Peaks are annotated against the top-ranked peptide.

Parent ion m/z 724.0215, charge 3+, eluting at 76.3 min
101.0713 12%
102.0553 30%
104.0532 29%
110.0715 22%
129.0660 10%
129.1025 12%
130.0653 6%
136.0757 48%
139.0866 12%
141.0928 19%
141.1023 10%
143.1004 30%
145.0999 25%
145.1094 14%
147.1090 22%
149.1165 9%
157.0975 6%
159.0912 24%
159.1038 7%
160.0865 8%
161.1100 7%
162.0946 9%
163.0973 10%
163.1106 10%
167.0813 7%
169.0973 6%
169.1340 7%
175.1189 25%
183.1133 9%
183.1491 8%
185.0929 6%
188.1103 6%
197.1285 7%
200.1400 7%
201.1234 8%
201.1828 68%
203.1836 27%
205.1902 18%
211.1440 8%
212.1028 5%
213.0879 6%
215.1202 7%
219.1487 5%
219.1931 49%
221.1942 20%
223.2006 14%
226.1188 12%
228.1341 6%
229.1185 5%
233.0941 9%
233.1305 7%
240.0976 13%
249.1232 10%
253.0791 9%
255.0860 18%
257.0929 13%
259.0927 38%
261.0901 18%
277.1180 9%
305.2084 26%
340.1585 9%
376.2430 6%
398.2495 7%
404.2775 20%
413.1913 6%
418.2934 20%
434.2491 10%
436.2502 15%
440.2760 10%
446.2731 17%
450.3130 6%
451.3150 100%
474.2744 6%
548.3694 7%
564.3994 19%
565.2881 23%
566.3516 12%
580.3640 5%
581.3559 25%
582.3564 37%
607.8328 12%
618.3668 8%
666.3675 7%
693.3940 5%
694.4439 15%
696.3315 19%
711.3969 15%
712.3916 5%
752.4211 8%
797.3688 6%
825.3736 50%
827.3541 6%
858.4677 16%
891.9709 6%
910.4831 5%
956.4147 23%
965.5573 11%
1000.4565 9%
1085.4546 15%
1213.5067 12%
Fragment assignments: y1 (451.3150) | y2 (582.3564) | y3 (711.3969) | y4 (858.4677) | b1 (436.2502) | b2 (565.2881) | b3 (696.3315) | b4 (825.3736) | b5 (956.4147) | b6 (1085.4546) | b7 (1213.5067) | Imm-Q (101.0713) | Imm-E (102.0553) | Imm-M (104.0532) | intact tag (305.2084)
Leading candidate: [+304.2054]-MEMEMEQVFEMK[+304.2054]
Confidence in the match: high
Other candidates: n/a
Formula: C79[13C]14H152N20[15N]2O28S4; Calculated monoisotopic mass: 2169.0440 Da; Precursor error: -0.6 ppm; Intensity explained: 28%; Bond coverage: 11 of 11; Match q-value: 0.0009; Protein match: Septin-7 (SEPTIN7, Q16181); Protein positions: 353-364; Residues whose order the peaks leave open: none

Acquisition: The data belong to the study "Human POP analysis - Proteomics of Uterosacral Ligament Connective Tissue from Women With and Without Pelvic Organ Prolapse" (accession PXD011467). Source organism: Homo sapiens. Conditions of this sample: material: uterosacral ligament connective tissue. The peptides result from digestion with trypsin. The measurements were made on Q Exactive.